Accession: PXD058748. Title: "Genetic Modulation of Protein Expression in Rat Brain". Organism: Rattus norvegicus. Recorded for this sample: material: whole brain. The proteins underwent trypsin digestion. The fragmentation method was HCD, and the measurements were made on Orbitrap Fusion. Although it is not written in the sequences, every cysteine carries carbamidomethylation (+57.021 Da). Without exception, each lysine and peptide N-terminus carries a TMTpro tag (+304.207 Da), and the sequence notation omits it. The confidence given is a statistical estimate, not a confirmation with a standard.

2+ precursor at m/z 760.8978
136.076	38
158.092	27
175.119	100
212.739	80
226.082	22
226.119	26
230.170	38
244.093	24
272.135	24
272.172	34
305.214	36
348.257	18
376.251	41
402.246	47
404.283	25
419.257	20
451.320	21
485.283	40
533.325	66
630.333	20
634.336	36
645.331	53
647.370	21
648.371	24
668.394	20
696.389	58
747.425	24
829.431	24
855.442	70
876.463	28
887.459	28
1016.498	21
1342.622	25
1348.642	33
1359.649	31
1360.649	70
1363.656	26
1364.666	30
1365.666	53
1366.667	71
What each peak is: 175.119 y1 +R, 402.246 y3 +LN, 645.331 y5 +NE, 887.459 y7 +LE, 1016.498 y8 +E, 376.251 b1 +A, 634.336 b3 +EE, 747.425 b4 +L, 876.463 b5 +E, 158.092 y1-NH3, 272.135 y2-NH3, 348.257 a1, 305.214 whole tag
Best hit: AEELENELNR, probability 0.99
Modifications: only the fixed ones | Molecular formula: C57[13C]7H106N16[15N]2O24 | Monoisotopic mass: 1519.7803 Da | Intensity explained: 32% | Bond coverage: 7 of 9 | Protein: Coiled coil domain containing 88A (Ccdc88a, A0ABK0LW68) | Location: 627-636 | Taxon: Rattus norvegicus | Observed mass: 1519.781 Da | Stretches of unproven order: N6-E7, L8-N9